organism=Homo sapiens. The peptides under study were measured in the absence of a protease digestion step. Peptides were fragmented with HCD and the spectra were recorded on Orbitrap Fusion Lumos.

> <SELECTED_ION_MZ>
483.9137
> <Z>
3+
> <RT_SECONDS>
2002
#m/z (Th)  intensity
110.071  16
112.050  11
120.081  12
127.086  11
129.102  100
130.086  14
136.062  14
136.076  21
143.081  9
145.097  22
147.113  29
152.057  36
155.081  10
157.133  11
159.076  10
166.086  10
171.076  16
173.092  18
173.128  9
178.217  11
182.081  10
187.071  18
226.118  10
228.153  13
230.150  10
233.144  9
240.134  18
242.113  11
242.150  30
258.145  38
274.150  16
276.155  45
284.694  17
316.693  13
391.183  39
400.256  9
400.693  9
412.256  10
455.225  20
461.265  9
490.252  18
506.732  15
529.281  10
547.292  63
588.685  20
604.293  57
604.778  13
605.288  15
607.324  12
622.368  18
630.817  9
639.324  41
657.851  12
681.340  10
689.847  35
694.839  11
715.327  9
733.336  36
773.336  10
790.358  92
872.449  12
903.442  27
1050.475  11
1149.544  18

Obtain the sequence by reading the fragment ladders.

The precursor ion (m/z 483.9137, charge 3+) has a neutral mass of 1448.719 Da.

Start at 19.018 (water plus a proton) and follow the y series from the C-terminus:
y1 147.113: +128.095 = K
y2 276.155: +129.042 = E
y3 391.183: +115.028 = D
y4 490.252: +99.069 = V
y5 604.293: +114.041 = N
y6 733.336: +129.043 = E
y7 790.358: +57.022 = G
y8 903.442: +113.084 = L/I
y9 1050.475: +147.033 = M(+15.99)
y10 1149.544: +99.069 = V
The gap from the last y ion to the whole peptide (MH+) is 300.18, which corresponds to an open gap

b series, read from the N-terminus, starting from a proton (1.007):
b2 173.092: +172.085 = maybe A + T; order not shown
b4 400.256: +227.164 = maybe K + V; order not shown
b5 547.292: +147.036 = M(+15.99)

b 173.092 plus y 1149.544 differs from the neutral mass plus two protons by 128.10 = K

Result: (172.085 Da)KVM[+15.9949]LGENVDEK, incomplete where a mass is shown. Read L as L or I.

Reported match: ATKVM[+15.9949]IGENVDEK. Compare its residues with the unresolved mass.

172.085 = AT (calculated 172.085)
The whole peptide comes to 1448.718 Da, against 1448.719 measured.

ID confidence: firm, 99%
Peaks accounted for: 129.10 = y1-H2O, 130.09 = y1-NH3, 145.10 = a2, 147.11 = y1, 155.08 = b2-H2O, 159.08 = GE-CO internal, 173.09 = b2, 187.07 = GE internal, 230.15 = TK internal, 258.15 = y2-H2O, 274.15 = b5 2+, 276.16 = y2, 391.18 = y3, 400.26 = b4, 490.25 = y4, 529.28 = b5-H2O, 547.29 = b5, 604.29 = y5, 607.32 = y11-CH4SO 2+, 630.82 = y11-NH3 2+, 639.32 = y11 2+, 657.85 = y12-CH4SO 2+, 681.34 = y12-NH3 2+, 689.85 = y12 2+, 715.33 = y6-H2O, 733.34 = y6, 773.34 = y7-NH3, 790.36 = y7, 903.44 = y8, 1050.48 = y9, 1149.54 = y10